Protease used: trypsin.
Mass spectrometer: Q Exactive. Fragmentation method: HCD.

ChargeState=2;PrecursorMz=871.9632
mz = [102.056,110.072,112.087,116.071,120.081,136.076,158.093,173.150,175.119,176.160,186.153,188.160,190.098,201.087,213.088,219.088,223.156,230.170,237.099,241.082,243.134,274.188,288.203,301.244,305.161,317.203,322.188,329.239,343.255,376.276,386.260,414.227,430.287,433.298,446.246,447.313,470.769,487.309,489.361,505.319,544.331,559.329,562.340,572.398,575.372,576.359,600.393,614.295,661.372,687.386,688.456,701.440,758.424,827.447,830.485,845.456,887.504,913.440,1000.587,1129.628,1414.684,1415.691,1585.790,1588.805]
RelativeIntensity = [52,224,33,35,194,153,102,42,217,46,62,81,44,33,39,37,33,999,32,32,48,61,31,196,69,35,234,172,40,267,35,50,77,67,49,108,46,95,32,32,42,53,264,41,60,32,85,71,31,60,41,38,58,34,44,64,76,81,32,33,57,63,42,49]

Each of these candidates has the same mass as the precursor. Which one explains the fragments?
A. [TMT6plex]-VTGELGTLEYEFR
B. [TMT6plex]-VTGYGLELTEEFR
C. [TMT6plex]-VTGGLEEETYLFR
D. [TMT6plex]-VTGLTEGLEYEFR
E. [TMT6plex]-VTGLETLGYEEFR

Answer D: [TMT6plex]-VTGLTEGLEYEFR. Matched b and y ions: 10 for A, 6 for B, 7 for C, 14 for D and 10 for E.

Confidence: confident, 99%
Identified fragments: 230.17 cleaved tag; 322.19 y2; 175.12 y1; 301.24 a1; 120.08 immonium F; 329.24 b1; 136.08 immonium Y; 158.09 y1-NH3; 487.31 b3; 600.39 b4; 913.44 y7; 430.29 b2; 887.50 b7; 614.30 y4; 305.16 y2-NH3; 1415.69 y12+i; 1414.68 y12; 102.06 immonium E; 830.49 b6; 572.40 a4; 701.44 b5; 1129.63 b9; 112.09 immonium R-NH3; 1000.59 b8